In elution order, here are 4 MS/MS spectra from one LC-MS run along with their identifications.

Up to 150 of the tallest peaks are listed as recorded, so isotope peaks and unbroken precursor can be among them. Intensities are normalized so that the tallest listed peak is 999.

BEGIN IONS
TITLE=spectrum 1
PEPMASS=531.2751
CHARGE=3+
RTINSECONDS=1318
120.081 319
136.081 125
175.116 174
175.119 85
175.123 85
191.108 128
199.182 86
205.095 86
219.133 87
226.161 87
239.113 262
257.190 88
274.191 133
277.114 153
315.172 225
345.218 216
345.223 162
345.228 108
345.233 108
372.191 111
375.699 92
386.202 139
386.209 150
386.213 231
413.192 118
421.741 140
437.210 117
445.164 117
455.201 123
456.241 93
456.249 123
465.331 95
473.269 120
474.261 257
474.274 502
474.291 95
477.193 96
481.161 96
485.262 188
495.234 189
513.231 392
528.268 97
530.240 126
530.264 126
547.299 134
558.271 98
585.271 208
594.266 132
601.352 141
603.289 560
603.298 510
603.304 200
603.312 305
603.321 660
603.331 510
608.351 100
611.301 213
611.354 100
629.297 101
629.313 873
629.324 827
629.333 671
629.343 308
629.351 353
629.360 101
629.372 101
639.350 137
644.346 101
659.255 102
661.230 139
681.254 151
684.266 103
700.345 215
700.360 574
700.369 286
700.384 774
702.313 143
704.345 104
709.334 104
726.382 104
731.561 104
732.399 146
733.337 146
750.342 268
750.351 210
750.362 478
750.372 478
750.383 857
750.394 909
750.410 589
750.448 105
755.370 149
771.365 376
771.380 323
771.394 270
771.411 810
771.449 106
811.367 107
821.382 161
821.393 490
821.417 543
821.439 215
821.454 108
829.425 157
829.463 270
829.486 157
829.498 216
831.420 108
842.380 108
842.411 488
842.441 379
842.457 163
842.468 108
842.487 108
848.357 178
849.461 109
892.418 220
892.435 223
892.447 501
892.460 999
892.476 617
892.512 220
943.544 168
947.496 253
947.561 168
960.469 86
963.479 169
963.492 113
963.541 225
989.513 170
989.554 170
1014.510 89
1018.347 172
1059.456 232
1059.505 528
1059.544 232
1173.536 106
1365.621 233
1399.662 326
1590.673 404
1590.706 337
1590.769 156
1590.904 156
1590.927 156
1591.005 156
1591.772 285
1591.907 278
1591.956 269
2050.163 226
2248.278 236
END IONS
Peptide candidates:
1. KDATNVAAAFEEAVR: very strong
Elemental formula: C68H110N20O24
Precursor error: +2.1 ppm
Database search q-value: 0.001
Precursor neutral mass: 1590.803 Da
Order not shown by the fragments: K1-A3, T4-V6
Matched peaks:
* 120.081 = immonium F
* 175.116 = y1
* 274.191 = y2
* 315.172 = b3
* 345.223 = y3
* 375.699 = y6²⁺
* 386.202 = b8²⁺
* 456.249 = y4-H2O
* 474.261 = y4
* 477.193 = internal AFEE
* 513.231 = b5-NH3
* 603.312 = y5
* 611.301 = b6-H2O
* 629.324 = b6
* 700.345 = b14-H2O²⁺
* 700.360 = b7
* 733.337 = y6-NH3
* 750.383 = y6
* 771.394 = b8
* 821.417 = y7
* 842.441 = b9
* 892.447 = y8
* 963.479 = y9
* 989.513 = b10
* 1399.662 = b14-H2O

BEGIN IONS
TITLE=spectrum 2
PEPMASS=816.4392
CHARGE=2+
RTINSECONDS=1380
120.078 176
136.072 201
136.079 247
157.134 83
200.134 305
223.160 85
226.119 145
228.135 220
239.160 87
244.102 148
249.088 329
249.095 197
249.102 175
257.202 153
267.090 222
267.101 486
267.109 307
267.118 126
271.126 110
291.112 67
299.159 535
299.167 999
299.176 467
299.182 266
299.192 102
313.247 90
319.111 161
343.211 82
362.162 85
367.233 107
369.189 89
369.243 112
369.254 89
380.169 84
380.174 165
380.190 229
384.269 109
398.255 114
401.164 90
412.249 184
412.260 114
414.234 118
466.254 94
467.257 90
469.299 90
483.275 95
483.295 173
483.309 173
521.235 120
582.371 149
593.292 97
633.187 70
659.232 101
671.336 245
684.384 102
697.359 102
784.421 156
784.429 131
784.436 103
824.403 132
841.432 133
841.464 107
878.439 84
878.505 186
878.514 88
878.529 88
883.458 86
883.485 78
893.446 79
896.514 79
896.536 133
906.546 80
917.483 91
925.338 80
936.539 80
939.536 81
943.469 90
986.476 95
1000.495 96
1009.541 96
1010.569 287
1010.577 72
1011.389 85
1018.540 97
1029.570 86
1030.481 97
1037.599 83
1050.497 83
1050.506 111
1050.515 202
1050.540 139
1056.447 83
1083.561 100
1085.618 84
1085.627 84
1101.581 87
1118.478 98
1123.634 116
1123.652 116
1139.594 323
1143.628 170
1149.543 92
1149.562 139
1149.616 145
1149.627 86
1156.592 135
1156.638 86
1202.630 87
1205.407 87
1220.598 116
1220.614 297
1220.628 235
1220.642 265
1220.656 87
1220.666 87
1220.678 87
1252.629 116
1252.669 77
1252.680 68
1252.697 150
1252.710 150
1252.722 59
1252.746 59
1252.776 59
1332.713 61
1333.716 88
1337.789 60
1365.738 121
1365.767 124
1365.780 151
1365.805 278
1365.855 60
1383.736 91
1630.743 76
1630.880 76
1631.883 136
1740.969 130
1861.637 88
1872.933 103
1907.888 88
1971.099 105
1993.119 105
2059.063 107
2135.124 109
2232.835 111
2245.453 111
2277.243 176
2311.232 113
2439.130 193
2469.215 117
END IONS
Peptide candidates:
1. LANIAVDKANLEIM[Oxidation]T: very strong
Elemental formula: C70H122N18O24S
Precursor error: +2.4 ppm
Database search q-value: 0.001
Precursor neutral mass: 1630.864 Da
Order not shown by the fragments: L1-N3, D7-A9, M14-T15
Matched peaks:
* 157.134 = a2
* 249.088 = y2-H2O
* 267.101 = y2
* 299.167 = b3
* 380.190 = y3
* 412.260 = b4
* 414.234 = internal AVDK
* 483.295 = b5
* 582.371 = b6
* 878.505 = b9-H2O
* 896.536 = b9
* 917.483 = y8-H2O
* 1010.569 = b10
* 1050.515 = y9
* 1123.652 = b11
* 1149.562 = y10
* 1202.630 = y11-H2O
* 1220.614 = y11
* 1252.697 = b12
* 1333.716 = y12
* 1337.789 = a13
* 1365.780 = b13
* 1631.883 = prec

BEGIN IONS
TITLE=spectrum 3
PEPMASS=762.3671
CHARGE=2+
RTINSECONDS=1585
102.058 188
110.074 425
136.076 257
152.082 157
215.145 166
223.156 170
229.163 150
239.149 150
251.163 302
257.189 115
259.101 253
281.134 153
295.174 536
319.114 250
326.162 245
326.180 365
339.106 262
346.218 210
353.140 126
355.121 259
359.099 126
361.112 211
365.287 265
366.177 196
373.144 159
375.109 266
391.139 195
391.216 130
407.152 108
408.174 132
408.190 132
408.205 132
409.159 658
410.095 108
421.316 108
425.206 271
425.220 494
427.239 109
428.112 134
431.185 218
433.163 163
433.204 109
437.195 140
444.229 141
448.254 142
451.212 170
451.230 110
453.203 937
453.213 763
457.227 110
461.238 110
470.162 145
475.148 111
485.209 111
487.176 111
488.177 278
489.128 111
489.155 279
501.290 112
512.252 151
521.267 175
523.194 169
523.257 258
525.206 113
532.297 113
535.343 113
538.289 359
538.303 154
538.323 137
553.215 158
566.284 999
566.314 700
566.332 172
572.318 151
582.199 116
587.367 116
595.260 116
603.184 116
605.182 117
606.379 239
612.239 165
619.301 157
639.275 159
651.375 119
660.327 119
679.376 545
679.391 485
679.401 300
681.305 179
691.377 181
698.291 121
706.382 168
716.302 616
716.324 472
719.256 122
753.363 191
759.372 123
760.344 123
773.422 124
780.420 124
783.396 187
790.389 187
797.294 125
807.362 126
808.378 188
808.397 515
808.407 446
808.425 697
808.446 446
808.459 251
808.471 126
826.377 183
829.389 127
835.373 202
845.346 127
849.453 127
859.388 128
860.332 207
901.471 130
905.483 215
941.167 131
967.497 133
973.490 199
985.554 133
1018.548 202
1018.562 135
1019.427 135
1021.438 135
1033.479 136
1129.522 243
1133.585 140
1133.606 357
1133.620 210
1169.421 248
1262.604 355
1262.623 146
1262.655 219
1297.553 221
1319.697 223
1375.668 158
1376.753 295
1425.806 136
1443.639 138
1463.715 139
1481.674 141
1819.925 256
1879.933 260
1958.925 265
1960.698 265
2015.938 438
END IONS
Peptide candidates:
1. SDLHLIEPLDEGGE: very strong
Elemental formula: C65H102N16O26
Precursor error: +3.0 ppm
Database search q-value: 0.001
Precursor neutral mass: 1522.720 Da
Order not shown by the fragments: S1-H4, G13-E14
Matched peaks:
* 110.074 = immonium H
* 391.139 = y4
* 444.229 = b8-H2O²⁺
* 453.213 = b4
* 566.284 = b5
* 660.327 = b12²⁺
* 679.376 = b6
* 698.291 = y7-H2O
* 716.302 = y7
* 753.363 = prec-H2O²⁺
* 780.420 = a7
* 808.425 = b7
* 845.346 = y8
* 905.483 = b8
* 1018.548 = b9
* 1133.585 = b10
* 1262.623 = b11

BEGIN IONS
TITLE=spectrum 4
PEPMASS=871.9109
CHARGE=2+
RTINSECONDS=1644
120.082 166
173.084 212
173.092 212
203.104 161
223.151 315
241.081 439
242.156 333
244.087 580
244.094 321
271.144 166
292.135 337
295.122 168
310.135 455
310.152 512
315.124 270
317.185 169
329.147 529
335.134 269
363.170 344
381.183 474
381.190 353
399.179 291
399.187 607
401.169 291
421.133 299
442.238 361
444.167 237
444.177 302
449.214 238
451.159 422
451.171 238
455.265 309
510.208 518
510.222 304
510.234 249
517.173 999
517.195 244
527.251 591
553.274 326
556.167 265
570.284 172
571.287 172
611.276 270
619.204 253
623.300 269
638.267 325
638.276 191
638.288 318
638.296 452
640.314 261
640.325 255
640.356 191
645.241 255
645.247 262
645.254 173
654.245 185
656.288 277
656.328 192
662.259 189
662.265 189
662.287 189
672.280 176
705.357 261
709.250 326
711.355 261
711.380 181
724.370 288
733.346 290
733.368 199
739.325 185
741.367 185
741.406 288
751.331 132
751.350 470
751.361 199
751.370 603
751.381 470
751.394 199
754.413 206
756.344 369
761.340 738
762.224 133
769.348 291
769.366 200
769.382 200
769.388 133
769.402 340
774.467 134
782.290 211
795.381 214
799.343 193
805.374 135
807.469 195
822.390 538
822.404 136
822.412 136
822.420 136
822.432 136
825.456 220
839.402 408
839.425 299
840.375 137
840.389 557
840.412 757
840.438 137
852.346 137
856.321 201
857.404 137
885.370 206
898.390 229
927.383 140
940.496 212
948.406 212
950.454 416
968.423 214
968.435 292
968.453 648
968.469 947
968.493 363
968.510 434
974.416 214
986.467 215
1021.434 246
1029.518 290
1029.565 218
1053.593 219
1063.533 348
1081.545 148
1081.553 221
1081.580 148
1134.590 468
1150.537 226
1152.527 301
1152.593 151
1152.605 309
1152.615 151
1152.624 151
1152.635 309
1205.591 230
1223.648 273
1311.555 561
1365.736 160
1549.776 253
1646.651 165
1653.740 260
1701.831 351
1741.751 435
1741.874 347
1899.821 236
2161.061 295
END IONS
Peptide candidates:
1. EPTAEQLAQIAAENEE: strong
Elemental formula: C72H115N19O31
Precursor error: +3.8 ppm
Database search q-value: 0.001
Precursor neutral mass: 1741.807 Da
Order not shown by the fragments: E1-A4, E5-Q6, A12-E16
Matched peaks:
* 329.147 = internal AEQ
* 399.187 = b4
* 510.222 = b5-H2O
* 638.276 = b6-H2O
* 645.241 = y6-NH3
* 656.288 = b6
* 662.265 = y6
* 751.370 = b7-H2O
* 769.366 = b7
* 822.390 = b8-H2O
* 840.412 = b8
* 950.454 = b9-H2O
* 968.469 = b9
* 1063.533 = b10-H2O
* 1081.553 = b10
* 1134.590 = b11-H2O
* 1152.593 = b11

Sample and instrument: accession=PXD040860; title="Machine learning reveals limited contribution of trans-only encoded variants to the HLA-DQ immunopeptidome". Sampled organism(s): Homo sapiens. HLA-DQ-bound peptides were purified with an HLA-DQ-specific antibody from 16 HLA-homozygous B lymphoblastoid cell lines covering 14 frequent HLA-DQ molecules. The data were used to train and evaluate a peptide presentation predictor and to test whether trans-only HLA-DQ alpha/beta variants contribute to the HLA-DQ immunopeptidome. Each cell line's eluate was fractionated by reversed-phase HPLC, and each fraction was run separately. Sample conditions: run type: fraction series; strain: IHW09031; material: HLA-homozygous B lymphoblastoid cells; medium: RPMI with 15% fetal bovine serum and sodium pyruvate; extract: HLA-DQ-bound peptides (SPVL3 antibody affinity eluate); fraction: RP-HPLC fraction 22. Protease digestion: not performed. Spectrometer: TripleTOF 5600.